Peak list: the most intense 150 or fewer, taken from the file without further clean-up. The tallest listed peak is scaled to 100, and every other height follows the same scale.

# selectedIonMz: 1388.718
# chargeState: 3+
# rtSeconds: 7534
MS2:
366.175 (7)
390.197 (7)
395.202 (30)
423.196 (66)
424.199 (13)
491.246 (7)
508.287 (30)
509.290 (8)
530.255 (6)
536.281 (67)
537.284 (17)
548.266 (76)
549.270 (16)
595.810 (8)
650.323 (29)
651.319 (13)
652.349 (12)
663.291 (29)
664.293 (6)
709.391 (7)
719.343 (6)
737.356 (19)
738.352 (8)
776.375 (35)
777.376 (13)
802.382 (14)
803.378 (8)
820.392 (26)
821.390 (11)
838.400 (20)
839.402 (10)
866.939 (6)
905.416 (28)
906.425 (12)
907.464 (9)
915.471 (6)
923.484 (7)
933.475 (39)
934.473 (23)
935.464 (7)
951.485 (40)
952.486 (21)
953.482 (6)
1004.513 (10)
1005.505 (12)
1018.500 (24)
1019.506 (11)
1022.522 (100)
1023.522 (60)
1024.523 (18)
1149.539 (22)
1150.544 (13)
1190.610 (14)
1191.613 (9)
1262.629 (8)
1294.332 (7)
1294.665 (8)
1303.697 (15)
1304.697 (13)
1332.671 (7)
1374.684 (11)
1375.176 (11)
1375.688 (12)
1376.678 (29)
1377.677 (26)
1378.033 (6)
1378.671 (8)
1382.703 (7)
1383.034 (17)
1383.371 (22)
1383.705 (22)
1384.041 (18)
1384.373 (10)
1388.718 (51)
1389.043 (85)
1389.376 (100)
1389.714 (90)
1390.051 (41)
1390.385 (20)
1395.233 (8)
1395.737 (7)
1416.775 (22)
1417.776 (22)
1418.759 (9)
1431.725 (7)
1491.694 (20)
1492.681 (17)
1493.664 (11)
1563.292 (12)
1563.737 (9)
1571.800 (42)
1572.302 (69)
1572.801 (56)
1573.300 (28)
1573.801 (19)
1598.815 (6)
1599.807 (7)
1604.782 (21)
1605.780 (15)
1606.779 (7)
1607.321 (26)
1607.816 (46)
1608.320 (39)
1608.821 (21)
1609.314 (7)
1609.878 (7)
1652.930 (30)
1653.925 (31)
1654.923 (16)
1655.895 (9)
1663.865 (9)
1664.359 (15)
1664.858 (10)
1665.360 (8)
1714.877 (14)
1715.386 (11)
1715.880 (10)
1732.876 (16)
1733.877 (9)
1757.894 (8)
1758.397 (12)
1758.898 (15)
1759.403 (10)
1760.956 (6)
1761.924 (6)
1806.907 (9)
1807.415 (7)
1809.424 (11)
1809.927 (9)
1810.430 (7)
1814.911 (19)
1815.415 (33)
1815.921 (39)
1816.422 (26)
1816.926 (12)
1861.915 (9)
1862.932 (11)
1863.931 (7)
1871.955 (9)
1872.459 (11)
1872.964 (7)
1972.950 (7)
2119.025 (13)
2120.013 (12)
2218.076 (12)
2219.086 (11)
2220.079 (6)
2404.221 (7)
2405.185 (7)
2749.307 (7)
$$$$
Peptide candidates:
  AVDHINSTIAPALISSGLSVVEQEKLDNLMLELDGTENK (very high)
Elemental formula: C179H299N47O64S
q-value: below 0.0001
Stretches of unproven order: A1-H4, P11-A12, S15-L18, S19-V20, E22-Q23, E37-K39
Marked peaks:
ion	m/z
y3	390.197
y4	491.246
y5	548.266
y6	663.291
y7	776.375
y8	905.416
y9	1018.500
y10	1149.539
y11	1262.629
y12	1376.678
y13	1491.694
y14	1604.782
y15	1732.876
y15++	866.939
y16	1861.915
y18	2119.025
y19	2218.076
y25++	1374.684
y29++	1571.800
y30++	1607.321
y31++	1663.865
y33++	1757.894
y34++	1814.911
b4	423.196
b5	536.281
b6	650.323
b7	737.356
b8	838.400
b9	951.485
b10	1022.522
b12	1190.610
b12++	595.810
b13	1303.697
b13++	652.349
b14	1416.775
b18	1760.956
y5-H2O	530.255
y15-H2O	1714.877
y17-NH3	1972.950
y29-NH3++	1563.292
y30-NH3++	1598.815
b7-H2O	719.343
b8-H2O	820.392
b9-H2O	933.475
b10-H2O	1004.513
b10-NH3	1005.505
a4	395.202
a5	508.287
prec-H2O+++	1382.703
prec+++	1388.718
int(DHI)	366.175
b4 13C	424.199
a5 13C	509.290
b5 13C	537.284
y5 13C	549.270
y6 13C	664.293
y7 13C	777.376
b8-H2O 13C	821.390
b8 13C	839.402
y8 13C	906.425
b9-H2O 13C	934.473
b9 13C	952.486
b9 13C2	953.482
y9 13C	1019.506
b10 13C	1023.522
b10 13C2	1024.523
y10 13C	1150.544
b12 13C	1191.613
b13 13C	1304.697
y25++ 13C	1375.176
y25++ 13C2	1375.688
y12 13C	1377.677
y12 13C2	1378.671
prec-H2O+++ 13C	1383.034
prec-H2O+++ 13C2	1383.371
prec-H2O+++ 13C3	1383.705
prec+++ 13C	1389.043
prec+++ 13C2	1389.376
prec+++ 13C3	1389.714
b14 13C	1417.776
y29++ 13C	1572.302
y29++ 13C2	1572.801
y29++ 13C3	1573.300
y14 13C	1605.780
y14 13C2	1606.779
y30++ 13C	1607.816
y30++ 13C2	1608.320
y30++ 13C3	1608.821
y31++ 13C	1664.359
y31++ 13C2	1664.858
y31++ 13C3	1665.360
y15-H2O 13C	1715.880
y15 13C	1733.877
y33++ 13C	1758.397
y33++ 13C2	1758.898
y33++ 13C3	1759.403
y34++ 13C	1815.415
y34++ 13C2	1815.921
y34++ 13C3	1816.422
y16 13C	1862.932
y16 13C2	1863.931
y18 13C	2120.013
y19 13C	2219.086
y19 13C2	2220.079

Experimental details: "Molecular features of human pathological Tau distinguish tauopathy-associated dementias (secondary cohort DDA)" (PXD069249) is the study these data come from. The sample under study is from Homo sapiens. Brain homogenised, sarkosyl-insoluble fraction isolated, FASP digestion with trypsin, C18 desalting; nanoLC (120 min gradient, C18) on Q Exactive, label-free DDA with HCD. Sample conditions: material: brain tissue, Brodmann area 39; extract: sarkosyl-insoluble fraction; clinical group: progressive supranuclear palsy. The digestion used trypsin. The spectra come from Q Exactive HF, and fragmentation was by HCD.